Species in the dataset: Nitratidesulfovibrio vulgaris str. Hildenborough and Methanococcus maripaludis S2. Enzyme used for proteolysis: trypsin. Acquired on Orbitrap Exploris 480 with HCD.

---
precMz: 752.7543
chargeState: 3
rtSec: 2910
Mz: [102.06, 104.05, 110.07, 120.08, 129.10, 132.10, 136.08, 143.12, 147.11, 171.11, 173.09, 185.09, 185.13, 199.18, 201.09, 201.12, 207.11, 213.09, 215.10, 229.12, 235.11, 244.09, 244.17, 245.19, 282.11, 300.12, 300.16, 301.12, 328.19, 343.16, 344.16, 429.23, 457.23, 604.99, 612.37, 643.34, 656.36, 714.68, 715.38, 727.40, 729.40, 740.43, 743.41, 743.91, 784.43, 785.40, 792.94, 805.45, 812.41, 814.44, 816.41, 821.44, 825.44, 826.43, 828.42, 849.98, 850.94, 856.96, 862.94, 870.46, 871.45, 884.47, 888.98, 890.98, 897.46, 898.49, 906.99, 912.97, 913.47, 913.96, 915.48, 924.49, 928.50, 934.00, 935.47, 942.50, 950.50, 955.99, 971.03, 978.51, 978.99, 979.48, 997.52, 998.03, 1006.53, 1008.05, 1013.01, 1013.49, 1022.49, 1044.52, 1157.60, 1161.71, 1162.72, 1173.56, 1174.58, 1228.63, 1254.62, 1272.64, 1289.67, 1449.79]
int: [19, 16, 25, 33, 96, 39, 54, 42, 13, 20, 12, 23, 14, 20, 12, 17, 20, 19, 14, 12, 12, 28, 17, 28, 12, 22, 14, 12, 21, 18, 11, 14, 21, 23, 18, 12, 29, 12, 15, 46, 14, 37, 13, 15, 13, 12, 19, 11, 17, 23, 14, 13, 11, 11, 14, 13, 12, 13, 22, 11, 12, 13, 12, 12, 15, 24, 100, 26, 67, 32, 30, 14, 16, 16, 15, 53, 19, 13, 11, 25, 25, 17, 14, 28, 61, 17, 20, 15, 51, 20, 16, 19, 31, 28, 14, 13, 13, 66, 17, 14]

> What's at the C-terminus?
L/I, that is, leucine or isoleucine.

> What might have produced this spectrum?
* VDLEKAASTEEVKLALDAAGLL [0.99]

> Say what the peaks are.
906.99 (b17++); 1272.64 (b12); 1006.53 (b20++); 942.50 (b18++); 727.40 (b7); 132.10 (y1); 915.48 (b9); 656.36 (b6); 998.03 (b20-NH3++); 1173.56 (b11); 245.19 (y2); 898.49 (b17-NH3++); 814.44 (b8); 328.19 (b3); 457.23 (b4); 1044.52 (b10); 792.94 (b15++); 102.06 (imm. E); 934.00 (b18-NH3++); 897.46 (b9-H2O); 997.52 (b20-H2O++); 215.10 (b2); 300.16 (internal-ALD); 784.43 (b15-NH3++); 1254.62 (b12-H2O)

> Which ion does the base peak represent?
m/z: 906.99 | Ion: b17++ | Description: the first 17 residues (VDLEKAASTEEVKLALD), charge 2+

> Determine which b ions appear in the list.
b2, b3, b4, b6, b7, b8, b9, b10, b11, b12, b15, b17, b18 and b20.

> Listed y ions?
y1 and y2.

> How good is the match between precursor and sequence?
Computed m/z 752.7493, giving +6.7 ppm error.